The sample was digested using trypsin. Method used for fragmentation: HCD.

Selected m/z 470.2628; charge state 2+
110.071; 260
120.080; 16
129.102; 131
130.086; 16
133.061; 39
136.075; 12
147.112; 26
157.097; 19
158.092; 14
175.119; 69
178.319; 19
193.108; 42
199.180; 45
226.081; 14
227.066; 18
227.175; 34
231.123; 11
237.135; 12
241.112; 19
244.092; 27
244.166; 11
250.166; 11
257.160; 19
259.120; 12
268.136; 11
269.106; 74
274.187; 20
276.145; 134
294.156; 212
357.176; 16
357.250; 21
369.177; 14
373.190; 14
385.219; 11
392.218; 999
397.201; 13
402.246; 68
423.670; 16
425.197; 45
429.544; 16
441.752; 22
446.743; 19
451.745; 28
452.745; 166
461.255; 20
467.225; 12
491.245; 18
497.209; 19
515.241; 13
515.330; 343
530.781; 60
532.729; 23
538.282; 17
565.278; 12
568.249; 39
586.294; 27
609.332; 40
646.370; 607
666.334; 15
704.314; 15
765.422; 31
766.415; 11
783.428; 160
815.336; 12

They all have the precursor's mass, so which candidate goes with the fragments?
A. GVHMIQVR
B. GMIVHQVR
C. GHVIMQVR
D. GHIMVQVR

GVHMIQVR (A). In terms of matched b and y ions, the counts are 13 for A, 7 for B, 9 for C and 7 for D.

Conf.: confident, 99%
Ion assignments:
  175.119 y1
  274.187 y2
  402.246 y3
  515.330 y4
  646.370 y5
  783.428 y6
  392.218 y6(2+)
  441.752 y7(2+)
  157.097 b2
  294.156 b3
  425.197 b4
  538.282 b5
  666.334 b6
  158.092 y1-NH3
  257.160 y2-NH3
  385.219 y3-NH3
  276.145 b3-H2O
  129.102 a2
  397.201 a4
  461.255 prec-H2O(2+)
  237.135 int VH
  241.112 int HM-CO
  269.106 int HM
  373.190 int MIQ
  110.071 imm. H